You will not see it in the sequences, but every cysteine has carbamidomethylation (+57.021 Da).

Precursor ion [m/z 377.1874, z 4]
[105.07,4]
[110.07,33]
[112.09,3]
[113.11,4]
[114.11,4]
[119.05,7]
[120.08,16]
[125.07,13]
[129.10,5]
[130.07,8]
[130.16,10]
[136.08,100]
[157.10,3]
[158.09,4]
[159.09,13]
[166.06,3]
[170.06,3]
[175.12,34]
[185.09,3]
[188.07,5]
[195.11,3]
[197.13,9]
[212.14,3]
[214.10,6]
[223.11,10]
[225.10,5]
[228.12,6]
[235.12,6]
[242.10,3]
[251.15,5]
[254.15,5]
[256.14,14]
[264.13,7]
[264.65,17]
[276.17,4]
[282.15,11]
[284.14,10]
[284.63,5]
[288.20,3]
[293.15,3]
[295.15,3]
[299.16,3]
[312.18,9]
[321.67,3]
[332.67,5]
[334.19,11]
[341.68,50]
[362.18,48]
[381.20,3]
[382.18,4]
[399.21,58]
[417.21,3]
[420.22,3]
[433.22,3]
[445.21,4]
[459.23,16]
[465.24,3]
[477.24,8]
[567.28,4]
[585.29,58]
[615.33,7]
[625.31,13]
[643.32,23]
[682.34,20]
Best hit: ELHPPSYPWSHR
ID confidence: firm, 99%
Mods: none
Elemental formula: C70H96N20O18
Explained intensity: 74%
Bonds covered: 6 of 11
Organism: Homo sapiens
Order not shown by the fragments: E1-P4, P5-Y7
Identified fragments:
  136.08 imm. Y
  399.21 y3
  585.29 y4
  341.68 y5^2
  362.18 b3-18
  175.12 y1
  110.07 imm. H
  643.32 b6-18
  682.34 y5
  459.23 b4-18
  159.09 imm. W
  282.15 int PPS
  284.14 y4-18^2
  312.18 y2
  477.24 b4
  264.13 int PPS-18
  228.12 y5^3
  235.12 int HP
  251.15 int LH
  284.63 y4-17^2
  332.67 y5-18^2
  225.10 int SH
  445.21 int PPSY
  382.18 y3-17
  567.28 y4-18
  158.09 y1-17
  381.20 y3-18
  195.11 int PP
  295.15 y2-17
  293.15 y4^2
  157.10 int PS-28
  185.09 int PS
  112.09 imm. R-17

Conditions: The sample was obtained from Homo sapiens. Sample conditions: material: kidney tissue; method: LC-MS/MS, Q Exactive HF. Tandem mass spectra were obtained by HCD.